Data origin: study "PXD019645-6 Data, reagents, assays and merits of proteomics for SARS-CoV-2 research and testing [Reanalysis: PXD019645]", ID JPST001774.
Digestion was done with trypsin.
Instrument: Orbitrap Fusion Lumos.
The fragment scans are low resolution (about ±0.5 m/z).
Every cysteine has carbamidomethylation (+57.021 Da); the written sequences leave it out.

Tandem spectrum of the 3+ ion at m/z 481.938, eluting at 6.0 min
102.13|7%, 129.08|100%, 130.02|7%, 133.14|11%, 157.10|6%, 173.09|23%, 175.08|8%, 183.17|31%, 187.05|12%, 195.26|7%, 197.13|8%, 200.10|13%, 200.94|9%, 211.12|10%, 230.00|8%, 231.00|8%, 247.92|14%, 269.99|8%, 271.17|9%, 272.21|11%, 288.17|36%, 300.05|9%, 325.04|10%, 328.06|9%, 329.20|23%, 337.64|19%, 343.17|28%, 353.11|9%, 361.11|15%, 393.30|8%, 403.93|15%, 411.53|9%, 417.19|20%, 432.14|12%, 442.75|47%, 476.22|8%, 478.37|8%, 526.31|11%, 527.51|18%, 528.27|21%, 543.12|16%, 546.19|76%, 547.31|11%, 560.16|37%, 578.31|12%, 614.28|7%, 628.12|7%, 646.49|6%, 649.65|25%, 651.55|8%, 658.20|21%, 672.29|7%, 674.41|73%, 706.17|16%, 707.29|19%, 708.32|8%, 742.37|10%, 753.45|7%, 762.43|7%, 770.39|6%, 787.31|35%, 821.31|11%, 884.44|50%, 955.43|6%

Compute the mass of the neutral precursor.
M = (m/z − 1.00728) × 3 = 1442.792 Da.

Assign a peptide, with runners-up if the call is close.
KCSLAPLKEELR
Match confidence: very strong, 99%

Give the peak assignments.
- 157.10: y1-18
- 175.08: y1
- 288.17: y2
- 329.20: b6^2+
- 417.19: y3
- 442.75: y7^2+
- 478.37: y8^2+
- 546.19: y4
- 547.31: y4 M+1
- 560.16: b5
- 578.31: y10^2+
- 658.20: y11^2+
- 674.41: y5
- 770.39: b7
- 787.31: y6
- 884.44: y7
- 955.43: y8